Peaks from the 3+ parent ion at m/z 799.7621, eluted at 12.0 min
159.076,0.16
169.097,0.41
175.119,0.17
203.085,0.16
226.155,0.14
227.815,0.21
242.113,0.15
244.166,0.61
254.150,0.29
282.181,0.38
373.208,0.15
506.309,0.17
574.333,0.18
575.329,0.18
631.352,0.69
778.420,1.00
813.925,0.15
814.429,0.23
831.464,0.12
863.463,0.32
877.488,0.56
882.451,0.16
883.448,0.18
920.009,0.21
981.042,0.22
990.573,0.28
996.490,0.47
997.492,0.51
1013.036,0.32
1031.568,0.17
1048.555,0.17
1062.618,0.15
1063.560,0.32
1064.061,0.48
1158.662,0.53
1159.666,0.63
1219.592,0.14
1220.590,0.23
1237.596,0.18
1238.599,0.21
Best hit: ASITGEIVLDNVRLPEDAM(ox)LPK
Confidence in the match: 90%
Modifications: oxidation on M19
Elemental formula: C104H177N27O35S
Calculated mass: 2396.2621 Da
Precursor error: +1.0 ppm
Bond coverage: 7 of 21
Observed mass: 2396.264 Da
Residues whose order the peaks leave open: A1-S2, G5-E6, L9-L20, P21-K22
Interpreted peaks: 159.08 [b2], 226.16 [y2-H2O], 244.17 [y2], 254.15 [b3-H2O], 373.21 [b4], 813.93 [y14²⁺], 814.43 [y14²⁺ isotope], 831.46 [y15-CH4SO²⁺], 863.46 [y15²⁺], 920.01 [y16²⁺], 981.04 [y18-CH4SO²⁺], 1013.04 [y18²⁺], 1031.57 [y19-CH4SO²⁺], 1063.56 [y19²⁺], 1064.06 [y19²⁺ isotope]

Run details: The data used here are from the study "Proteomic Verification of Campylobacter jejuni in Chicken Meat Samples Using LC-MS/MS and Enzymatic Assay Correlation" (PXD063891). Sample details: material: bacterial colonies isolated from retail chicken meat; medium: selective agar, microaerobic, 37 °C; extract: whole-cell lysate, in-gel trypsin digest. Protease: trypsin. The data come from Orbitrap Exploris 240.